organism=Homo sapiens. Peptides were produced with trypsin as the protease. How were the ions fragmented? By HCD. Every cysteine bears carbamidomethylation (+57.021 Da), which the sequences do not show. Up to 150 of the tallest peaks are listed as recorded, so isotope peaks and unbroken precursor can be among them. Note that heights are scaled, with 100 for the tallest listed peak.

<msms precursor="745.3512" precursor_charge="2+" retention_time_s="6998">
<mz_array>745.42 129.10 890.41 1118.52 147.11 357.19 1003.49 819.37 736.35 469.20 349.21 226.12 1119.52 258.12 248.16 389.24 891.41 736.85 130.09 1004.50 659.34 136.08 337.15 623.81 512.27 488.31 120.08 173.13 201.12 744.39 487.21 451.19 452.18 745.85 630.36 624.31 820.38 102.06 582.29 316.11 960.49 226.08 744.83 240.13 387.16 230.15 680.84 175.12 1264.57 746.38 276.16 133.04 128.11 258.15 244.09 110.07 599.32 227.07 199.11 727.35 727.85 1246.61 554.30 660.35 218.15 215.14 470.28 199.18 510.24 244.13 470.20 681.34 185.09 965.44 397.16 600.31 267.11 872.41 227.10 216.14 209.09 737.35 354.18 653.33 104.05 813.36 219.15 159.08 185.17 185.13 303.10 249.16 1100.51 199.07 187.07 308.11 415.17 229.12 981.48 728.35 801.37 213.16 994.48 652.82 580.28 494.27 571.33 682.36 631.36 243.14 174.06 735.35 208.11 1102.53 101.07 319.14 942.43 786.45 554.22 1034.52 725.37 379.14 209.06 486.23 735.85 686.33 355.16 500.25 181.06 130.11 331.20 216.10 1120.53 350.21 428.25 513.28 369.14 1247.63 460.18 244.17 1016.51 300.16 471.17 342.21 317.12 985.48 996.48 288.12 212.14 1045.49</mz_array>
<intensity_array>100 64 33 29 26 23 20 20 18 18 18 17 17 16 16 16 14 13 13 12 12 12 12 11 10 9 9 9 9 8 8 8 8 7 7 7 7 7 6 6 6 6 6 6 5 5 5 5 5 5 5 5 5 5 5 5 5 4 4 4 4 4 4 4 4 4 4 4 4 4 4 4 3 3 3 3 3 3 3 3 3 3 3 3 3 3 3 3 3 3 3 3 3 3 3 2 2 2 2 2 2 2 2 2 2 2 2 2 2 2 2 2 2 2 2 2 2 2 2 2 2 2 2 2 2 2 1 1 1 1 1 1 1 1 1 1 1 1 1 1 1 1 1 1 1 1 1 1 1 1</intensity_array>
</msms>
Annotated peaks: 147.11 y1 | 248.16 y2 | 349.21 y3 | 512.27 y4 | 659.34 y5 | 819.37 y6 | 890.41 y7 | 1003.49 y8 | 1118.52 y9 | 1246.61 y10 | 623.81 y10²⁺ | 244.09 b2 | 487.21 b4 | 129.10 y1-H2O | 130.09 y1-NH3 | 230.15 y2-H2O | 494.27 y4-H2O | 985.48 y8-H2O | 1100.51 y9-H2O | 226.08 b2-H2O | 227.07 b2-NH3 | 354.18 b3-H2O | 355.16 b3-NH3 | 469.20 b4-H2O | 582.29 b5-H2O | 813.36 b7-H2O | 102.06 a1 | 216.10 a2 | 736.35 precursor-H2O²⁺ | 185.13 internal-LA | 201.12 internal-DL-CO | 229.12 internal-DL | 308.11 internal-CF | 379.14 internal-ACF | 428.25 internal-KDLA | 460.18 internal-DLAC | 120.08 Imm-F | 133.04 Imm-C(cam) | 136.08 Imm-Y | 130.11 y1-H2O M+1 | 249.16 y2 M+1 | 350.21 y3 M+1 | 624.31 y10²⁺ M+1 | 736.85 precursor-H2O²⁺ M+1 | 737.35 precursor-H2O²⁺ M+2 | 820.38 y6 M+1 | 891.41 y7 M+1 | 1004.50 y8 M+1 | 1119.52 y9 M+1 | 1120.53 y9 M+2
Top candidate: ENKDLACFYTTK (confidence 0.99)
Modified residues: only the fixed ones
Theoretical neutral mass: 1488.6919 Da
Precursor mass error: -2.7 ppm
Intensity explained: 50%
Protein: DnaJ homolog subfamily C member 13 (DNAJC13, O75165)
Taxon: Homo sapiens
Measured neutral mass: 1488.688 Da
Residues whose order the peaks leave open: E1-N2